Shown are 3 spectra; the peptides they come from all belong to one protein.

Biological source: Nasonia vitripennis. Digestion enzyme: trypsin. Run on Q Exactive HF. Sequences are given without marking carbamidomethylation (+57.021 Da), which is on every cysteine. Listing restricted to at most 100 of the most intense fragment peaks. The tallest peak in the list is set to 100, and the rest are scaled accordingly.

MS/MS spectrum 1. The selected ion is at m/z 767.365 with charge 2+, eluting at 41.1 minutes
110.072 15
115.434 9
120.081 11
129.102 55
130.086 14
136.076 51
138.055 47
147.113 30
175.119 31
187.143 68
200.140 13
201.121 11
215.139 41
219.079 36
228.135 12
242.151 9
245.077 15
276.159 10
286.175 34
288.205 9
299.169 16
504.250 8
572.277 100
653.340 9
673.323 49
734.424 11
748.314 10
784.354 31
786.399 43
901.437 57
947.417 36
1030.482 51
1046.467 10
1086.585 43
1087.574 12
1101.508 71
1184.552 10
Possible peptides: {"TLAM(+15.99)AEDLTPNGER": "near certain"}
Matched peaks:
572.277: y5
1101.508: y10
187.143: a2
901.437: y8
1030.482: y9
673.323: y6
786.399: y7
215.139: b2
219.079: int AM(+15.99)
286.175: b3
175.119: y1
245.077: int ED
748.314: b7
1184.552: y11-CH4SO
504.250: b5

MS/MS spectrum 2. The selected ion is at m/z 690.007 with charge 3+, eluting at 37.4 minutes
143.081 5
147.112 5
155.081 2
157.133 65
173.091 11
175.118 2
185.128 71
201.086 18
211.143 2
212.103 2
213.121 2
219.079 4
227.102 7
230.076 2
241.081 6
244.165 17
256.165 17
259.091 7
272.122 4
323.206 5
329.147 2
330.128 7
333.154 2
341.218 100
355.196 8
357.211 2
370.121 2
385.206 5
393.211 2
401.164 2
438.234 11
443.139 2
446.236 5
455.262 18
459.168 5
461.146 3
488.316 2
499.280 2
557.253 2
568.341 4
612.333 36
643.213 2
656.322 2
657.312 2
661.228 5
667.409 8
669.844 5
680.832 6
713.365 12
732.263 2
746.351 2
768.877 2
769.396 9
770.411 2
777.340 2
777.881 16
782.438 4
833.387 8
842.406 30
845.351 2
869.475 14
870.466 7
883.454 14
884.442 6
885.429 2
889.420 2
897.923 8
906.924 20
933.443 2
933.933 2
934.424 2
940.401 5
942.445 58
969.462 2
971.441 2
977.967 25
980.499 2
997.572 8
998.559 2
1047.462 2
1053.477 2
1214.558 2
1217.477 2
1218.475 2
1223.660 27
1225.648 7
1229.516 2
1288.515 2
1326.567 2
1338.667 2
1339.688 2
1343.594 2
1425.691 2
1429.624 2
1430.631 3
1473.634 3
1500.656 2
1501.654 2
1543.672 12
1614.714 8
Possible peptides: {"LAAEEESDPEKSDVINPPK": "near certain"}
Matched peaks:
341.218: y3
185.128: b2
157.133: a2
942.445: y17^2
612.333: y11^2
842.406: y15^2
1223.660: y11
977.967: y18^2
906.924: y16^2
455.262: y4
201.086: int AE
244.165: y2
256.165: b3
777.881: y14^2
869.475: y8
713.365: y13^2
438.234: y4-NH3
173.091: int AE-CO
355.196: int PEK
667.409: y6
997.572: y9
897.923: y16-H2O^2
833.387: y15-H2O^2
330.128: int AEE
259.091: int EE
227.102: int PE
241.081: int EE-H2O
323.206: y3-H2O
669.844: y12^2
143.081: int AA
147.112: y1
459.168: int AEEE
385.206: b4
568.341: y5
782.438: y7
272.122: int AAE
656.322: int PEKSDV
768.877: y14-H2O^2
357.211: a4
1501.654: b14+i
499.280: y9^2
933.933: y17-NH3^2
969.462: y18-NH3^2
933.443: y17-H2O^2
1500.656: b14
212.103: int NP
401.164: int AAEE
557.253: int PEKSD
845.351: b8
1338.667: y12

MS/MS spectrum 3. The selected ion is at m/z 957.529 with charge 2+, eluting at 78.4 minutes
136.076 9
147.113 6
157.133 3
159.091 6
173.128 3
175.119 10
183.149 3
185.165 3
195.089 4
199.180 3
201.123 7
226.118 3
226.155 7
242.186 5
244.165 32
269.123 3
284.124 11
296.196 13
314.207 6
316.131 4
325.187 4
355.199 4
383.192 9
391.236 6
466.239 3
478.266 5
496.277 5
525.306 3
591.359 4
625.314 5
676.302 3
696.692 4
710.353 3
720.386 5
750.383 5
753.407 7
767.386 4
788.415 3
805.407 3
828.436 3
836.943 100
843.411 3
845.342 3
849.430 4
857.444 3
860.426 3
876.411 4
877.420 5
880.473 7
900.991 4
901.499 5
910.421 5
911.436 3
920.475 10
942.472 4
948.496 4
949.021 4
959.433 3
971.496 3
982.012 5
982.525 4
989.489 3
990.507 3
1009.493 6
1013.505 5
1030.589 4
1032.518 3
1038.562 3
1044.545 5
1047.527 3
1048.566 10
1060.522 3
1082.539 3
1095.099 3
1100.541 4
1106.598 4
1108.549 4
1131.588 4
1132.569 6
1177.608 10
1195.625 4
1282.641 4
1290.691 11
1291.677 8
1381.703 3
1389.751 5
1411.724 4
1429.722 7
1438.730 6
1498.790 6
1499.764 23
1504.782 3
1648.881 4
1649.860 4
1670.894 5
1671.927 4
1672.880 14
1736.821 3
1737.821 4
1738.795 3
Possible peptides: {"LKPADVLEKAEELSFPK": "near certain"}
Matched peaks:
836.943: y15^2
244.165: y2
1672.880: y15
1290.691: y11
284.124: int PAD
1048.566: y9
920.475: y8
1177.608: y10
383.192: int PADV
226.155: y2-H2O
753.407: b14-H2O^2
201.123: int LS
391.236: y3
147.113: y1
242.186: b2
720.386: y6
496.277: int PADVL
901.499: y16^2+i
1670.894: b15
1389.751: y12
478.266: y4
625.314: int PADVLE
849.430: y7
900.991: y16^2
949.021: parent-NH3^2
525.306: b5
173.128: int LS-CO
1504.782: y13
788.415: y14^2
828.436: y15-NH3^2

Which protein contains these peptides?
Pyruvate carboxylase (100115516, A0A7M7TEM9).

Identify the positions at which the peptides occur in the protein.
LAAEEESDPEKSDVINPPK (539-557), LKPADVLEKAEELSFPK (944-960), TLAMAEDLTPNGER (1079-1092).

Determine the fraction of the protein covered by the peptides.
The peptides cover 50 of the 1196 residues, i.e. 4%.